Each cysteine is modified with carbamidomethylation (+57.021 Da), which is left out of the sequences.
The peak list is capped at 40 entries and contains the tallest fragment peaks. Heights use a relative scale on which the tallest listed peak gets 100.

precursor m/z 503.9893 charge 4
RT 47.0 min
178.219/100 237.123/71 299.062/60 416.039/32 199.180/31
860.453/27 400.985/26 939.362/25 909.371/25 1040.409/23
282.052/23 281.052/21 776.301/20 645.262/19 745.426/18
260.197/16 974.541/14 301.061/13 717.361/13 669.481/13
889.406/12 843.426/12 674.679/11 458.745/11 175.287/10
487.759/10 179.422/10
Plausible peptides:
1. TYDRDNSGMIDK[+114.0429]NELK, fairly confident
PTMs: a diglycine remnant of ubiquitin on K12 | Chemical formula: C82H133N25O32S | Precursor error: +0.6 ppm | Precursor neutral mass: 2011.928 Da | Stretches of unproven order: T1-G8, K12-E14, L15-K16
What each peak is:
178.219/100(n/a) 237.123/71(a2) 299.062/60(n/a) 416.039/32(n/a) 199.180/31(n/a)
860.453/27(y6) 400.985/26(n/a) 939.362/25(n/a) 909.371/25(b8) 1040.409/23(b9)
282.052/23(n/a) 281.052/21(n/a) 776.301/20(n/a) 645.262/19(n/a) 745.426/18(y5)
260.197/16(y2) 974.541/14(n/a) 301.061/13(n/a) 717.361/13(n/a) 669.481/13(n/a)
889.406/12(n/a) 843.426/12(y6-17) 674.679/11(n/a) 458.745/11(n/a) 175.287/10(n/a)
487.759/10(n/a) 179.422/10(n/a)

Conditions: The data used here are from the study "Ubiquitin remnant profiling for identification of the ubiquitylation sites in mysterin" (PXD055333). The material is from Homo sapiens. Conditions of this sample: strain: HEK293T; material: cells; genotype: mysterin RING finger and RZ finger mutant (H4014N/H4509A) overexpression; extract: K-ε-GG ubiquitin remnant peptide enrichment. The peptides come from proteins digested with trypsin. Peptides were fragmented with HCD and the spectra were recorded on Orbitrap Fusion Lumos.